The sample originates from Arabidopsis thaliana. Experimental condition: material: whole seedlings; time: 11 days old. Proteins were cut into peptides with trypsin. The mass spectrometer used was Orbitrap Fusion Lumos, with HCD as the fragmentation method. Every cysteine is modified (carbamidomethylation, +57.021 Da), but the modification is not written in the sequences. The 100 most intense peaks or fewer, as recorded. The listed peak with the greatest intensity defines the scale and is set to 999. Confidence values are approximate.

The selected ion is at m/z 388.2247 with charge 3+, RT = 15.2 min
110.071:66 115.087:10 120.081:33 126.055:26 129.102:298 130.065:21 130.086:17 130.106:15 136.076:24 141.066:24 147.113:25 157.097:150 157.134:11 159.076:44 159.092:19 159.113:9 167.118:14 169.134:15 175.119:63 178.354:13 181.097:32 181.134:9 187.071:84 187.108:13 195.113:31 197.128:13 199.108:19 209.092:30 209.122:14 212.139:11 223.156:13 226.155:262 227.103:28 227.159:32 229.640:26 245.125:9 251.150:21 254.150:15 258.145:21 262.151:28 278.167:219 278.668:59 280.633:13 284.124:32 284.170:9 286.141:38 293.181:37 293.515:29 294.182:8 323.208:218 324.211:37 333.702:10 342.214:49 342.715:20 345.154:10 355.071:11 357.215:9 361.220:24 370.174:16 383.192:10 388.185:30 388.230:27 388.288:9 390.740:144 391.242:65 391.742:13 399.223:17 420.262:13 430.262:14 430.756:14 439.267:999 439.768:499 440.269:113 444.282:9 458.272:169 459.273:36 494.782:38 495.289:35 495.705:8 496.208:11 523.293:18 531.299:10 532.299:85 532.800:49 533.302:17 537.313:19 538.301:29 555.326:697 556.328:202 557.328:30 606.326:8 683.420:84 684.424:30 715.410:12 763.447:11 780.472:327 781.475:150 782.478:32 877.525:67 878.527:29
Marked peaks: y1 +R 175.119, y2 +S 262.151, y3 +V 361.220, y4 +P 458.272, y4 2+ 229.640, y5 +P 555.326, y5 2+ 278.167, y6 +K 683.420, y6 2+ 342.214, y7 +P 780.472, y7 2+ 390.740, y8 +P 877.525, y8 2+ 439.267, y8 3+ 293.181, y10 2+ +GE 532.299, b2 +VG 157.097, b3 +E 286.141, b4 +P 383.192, b10 2+ 494.782, y2-NH3 245.125, y5-H2O 537.313, y5-NH3 538.301, y6-NH3 2+ 333.702, y7-NH3 763.447, y8-H2O 2+ 430.262, y8-NH3 2+ 430.756, y10-H2O 2+ 523.293, a2 129.102, a3 258.145, GE-CO internal 159.076, VS-CO internal 159.113, PP-CO internal 167.118, PV-CO internal 169.134, GE internal 187.071, VS internal 187.108, PP internal 195.113, PV internal 197.128, EP-CO internal 199.108, EP-H2O internal 209.092, PK internal 226.155, EP internal 227.103, GEP internal 284.124, PPV internal 294.182, PPK internal 323.208, PPKP internal 420.262, a2 iso1 130.106, PK internal iso1 227.159, y5 2+ iso1 278.668, y8 3+ iso1 293.515, PPK internal iso1 324.211, y6 2+ iso1 342.715, y7 2+ iso1 391.242, y7 2+ iso2 391.742, y8 2+ iso1 439.768, y8 2+ iso2 440.269, y4 iso1 459.273, b10 2+ iso1 495.289, y10 2+ iso1 532.800, y10 2+ iso2 533.302, y5 iso1 556.328, y5 iso2 557.328, y6 iso1 684.424, y7 iso1 781.475, y7 iso2 782.478, y8 iso1 878.527
ID: VGEPPKPPVSR
Probability: 99%
Other possibilities: none in contention
Chemical formula: C52H87N15O15 | Cleavages seen: 10 of 10 | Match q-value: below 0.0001 | Neutral mass: 1161.652 Da | Order not fixed by the main ion series: none